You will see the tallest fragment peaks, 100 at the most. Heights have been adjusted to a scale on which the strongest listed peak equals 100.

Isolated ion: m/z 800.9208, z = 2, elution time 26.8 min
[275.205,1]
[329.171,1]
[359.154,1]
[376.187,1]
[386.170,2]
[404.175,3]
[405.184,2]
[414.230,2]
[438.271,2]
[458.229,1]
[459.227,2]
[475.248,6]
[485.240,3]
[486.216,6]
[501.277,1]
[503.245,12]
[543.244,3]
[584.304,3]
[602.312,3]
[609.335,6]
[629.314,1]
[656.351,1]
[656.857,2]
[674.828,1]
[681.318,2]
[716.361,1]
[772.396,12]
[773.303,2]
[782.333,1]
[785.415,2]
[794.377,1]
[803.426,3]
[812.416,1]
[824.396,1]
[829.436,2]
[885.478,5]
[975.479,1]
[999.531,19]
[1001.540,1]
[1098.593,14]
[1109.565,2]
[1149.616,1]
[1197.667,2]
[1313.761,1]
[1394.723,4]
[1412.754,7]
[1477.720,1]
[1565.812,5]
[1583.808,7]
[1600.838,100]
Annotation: 275.205 [y2], 438.271 [y3], 609.335 [y5], 772.396 [y6], 885.478 [y7], 999.531 [y8], 1098.593 [y9], 1197.667 [y10], 656.351 [y11++], 1412.754 [y12], 404.175 [b4], 503.245 [b5], 602.312 [b6], 716.361 [b7], 829.436 [b8], 1394.723 [y12-H2O], 386.170 [b4-H2O], 485.240 [b5-H2O], 486.216 [b5-NH3], 584.304 [b6-H2O], 812.416 [b8-NH3], 975.479 [b9-NH3], 475.248 [a5], 1600.838 [prec]
What it could be: {"STTNVVNIYGNYKK": 0.99}
Mods: none
Elemental formula: C71H113N19O23
Monoisotopic mass: 1599.8257 Da
Cleavages seen: 10 of 13
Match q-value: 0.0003
Precursor neutral mass: 1599.827 Da
Order not shown by the fragments: S1-T2, G10-N11

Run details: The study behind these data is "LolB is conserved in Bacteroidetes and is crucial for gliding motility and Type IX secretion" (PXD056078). Organism of origin: Flavobacterium johnsoniae. The digest was prepared with trypsin. The data come from timsTOF Pro.